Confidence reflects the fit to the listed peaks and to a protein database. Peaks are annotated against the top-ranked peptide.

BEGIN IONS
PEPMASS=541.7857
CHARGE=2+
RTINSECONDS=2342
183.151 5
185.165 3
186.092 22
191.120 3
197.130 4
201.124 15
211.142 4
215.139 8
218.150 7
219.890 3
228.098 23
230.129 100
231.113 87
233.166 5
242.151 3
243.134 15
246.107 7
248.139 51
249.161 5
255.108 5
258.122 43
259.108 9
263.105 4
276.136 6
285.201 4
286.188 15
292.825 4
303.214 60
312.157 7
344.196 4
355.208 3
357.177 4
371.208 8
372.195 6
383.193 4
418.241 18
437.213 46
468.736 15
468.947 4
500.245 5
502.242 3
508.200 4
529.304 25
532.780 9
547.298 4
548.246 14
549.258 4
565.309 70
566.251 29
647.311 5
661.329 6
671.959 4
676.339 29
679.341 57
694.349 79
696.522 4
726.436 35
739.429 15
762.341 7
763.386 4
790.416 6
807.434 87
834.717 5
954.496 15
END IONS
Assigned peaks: {"int LE-CO": 215.139, "int LE": 243.134, "a2": 248.139, "b2-H2O": 258.122, "b2-NH3": 259.108, "b2": 276.136, "y2-H2O": 285.201, "y2-NH3": 286.188, "y2": 303.214, "b3-H2O": 371.208, "b3-NH3": 372.195, "y3": 418.241, "b7 2+": 468.736, "b4-H2O": 500.245, "precursor-H2O 2+": 532.780, "y4-H2O": 547.298, "int EFDR": 548.246, "y4": 565.309, "b5-H2O": 647.311, "y5-H2O": 676.339, "y5": 694.349, "b6-H2O": 762.341, "y6-NH3": 790.416, "y6": 807.434, "y7": 954.496}
ID: QFLEFDRK (0.99)
Calculated mass: 1081.5556 Da
Share of listed intensity explained: 51%
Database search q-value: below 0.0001
Protein match: DM10 domain-containing protein (LMXM_27_0870, E9AYY9)
Protein positions: 246-253
Organism: Leishmania mexicana
Measured neutral mass: 1081.557 Da
Residues whose order the peaks leave open: none

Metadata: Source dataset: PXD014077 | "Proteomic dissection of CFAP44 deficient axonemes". The sample under study is from Leishmania mexicana MHOM/GT/2001/U1103. Recorded for this sample: strain: MHOM/GT/2001/U1103 Cas9 T7; material: flagellar skeletons (axonemes) of promastigotes; genotype: parental (Cas9 T7); extract: detergent- and salt-insoluble flagellar skeleton fraction. Digestion protease: trypsin. Acquisition: HCD on Q Exactive.